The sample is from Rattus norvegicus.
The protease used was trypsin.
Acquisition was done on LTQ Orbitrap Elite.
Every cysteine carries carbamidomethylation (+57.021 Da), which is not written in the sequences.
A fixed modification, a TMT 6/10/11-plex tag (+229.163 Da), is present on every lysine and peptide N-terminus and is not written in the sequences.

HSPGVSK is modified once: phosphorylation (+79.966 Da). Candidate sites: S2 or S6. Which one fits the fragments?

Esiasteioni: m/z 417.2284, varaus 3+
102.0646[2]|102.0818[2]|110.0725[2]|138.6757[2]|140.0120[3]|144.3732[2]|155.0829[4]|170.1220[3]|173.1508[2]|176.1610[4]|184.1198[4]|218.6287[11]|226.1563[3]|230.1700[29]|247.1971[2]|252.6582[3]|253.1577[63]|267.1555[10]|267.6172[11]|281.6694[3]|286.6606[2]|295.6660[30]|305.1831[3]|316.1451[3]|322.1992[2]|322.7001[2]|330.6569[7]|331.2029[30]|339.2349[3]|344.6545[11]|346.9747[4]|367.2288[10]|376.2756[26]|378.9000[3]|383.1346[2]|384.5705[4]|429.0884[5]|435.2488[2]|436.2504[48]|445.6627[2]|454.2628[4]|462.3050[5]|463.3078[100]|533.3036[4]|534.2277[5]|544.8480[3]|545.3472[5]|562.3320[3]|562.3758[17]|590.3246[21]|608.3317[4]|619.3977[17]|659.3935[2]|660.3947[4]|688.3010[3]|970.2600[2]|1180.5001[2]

It is S2, and not S6, that fits y2 at 463.3078, y3 at 562.3758 and y4 at 619.3977. Position of the modification: S2. Written out: HS(ph)PGVSK.

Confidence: 99%
Fragment matches: 110.0725 is immonium H | 155.0829 is int. PG | 184.1198 is b1++ | 218.6287 is b2-H3PO4++ | 230.1700 is cleaved tag | 267.1555 is b3-H3PO4++ | 267.6172 is b2++ | 295.6660 is b4-H3PO4++ | 316.1451 is b3++ | 339.2349 is a1 | 344.6545 is b4++ | 367.2288 is b1 | 376.2756 is y1 | 384.5705 is precursor-H3PO4+++ | 436.2504 is b2-H3PO4 | 463.3078 is y2 | 533.3036 is b3-H3PO4 | 534.2277 is b2 | 545.3472 is y3-NH3 | 562.3758 is y3 | 590.3246 is b4-H3PO4 | 619.3977 is y4 | 688.3010 is b4